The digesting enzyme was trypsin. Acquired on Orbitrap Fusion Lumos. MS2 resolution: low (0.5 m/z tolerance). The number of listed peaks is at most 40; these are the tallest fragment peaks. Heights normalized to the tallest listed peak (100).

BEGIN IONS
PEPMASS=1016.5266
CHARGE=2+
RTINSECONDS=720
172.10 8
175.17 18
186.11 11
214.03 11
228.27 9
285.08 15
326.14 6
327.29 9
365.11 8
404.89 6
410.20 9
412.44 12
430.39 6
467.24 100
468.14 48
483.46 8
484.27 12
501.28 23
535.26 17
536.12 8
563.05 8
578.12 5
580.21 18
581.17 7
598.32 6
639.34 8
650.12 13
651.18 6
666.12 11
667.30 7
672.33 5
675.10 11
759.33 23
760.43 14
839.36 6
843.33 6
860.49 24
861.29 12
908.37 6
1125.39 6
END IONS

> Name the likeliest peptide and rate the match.
(pyro)-QALNGLSQLTYTSGNPTKR, very high, 99%

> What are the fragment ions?
175.17 → y1
501.28 → y4
672.33 → y6
759.33 → y7
860.49 → y8
563.05 → y10++
410.20 → b4
467.24 → b5
580.21 → b6
667.30 → b7
908.37 → b9
484.27 → y4-NH3
598.32 → y5-NH3
639.34 → a7
581.17 → b6 iso1
760.43 → y7 iso1
861.29 → y8 iso1

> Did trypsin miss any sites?
Yes, 1; the enzyme did not cut after K18.

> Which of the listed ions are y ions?
y1, y4, y6, y7, y8 and y10.

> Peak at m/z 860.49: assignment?
The signal at m/z 860.49 corresponds to y8, namely the last 8 residues (TSGNPTKR), charge 1+.

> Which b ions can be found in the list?
b4, b5, b6, b7 and b9.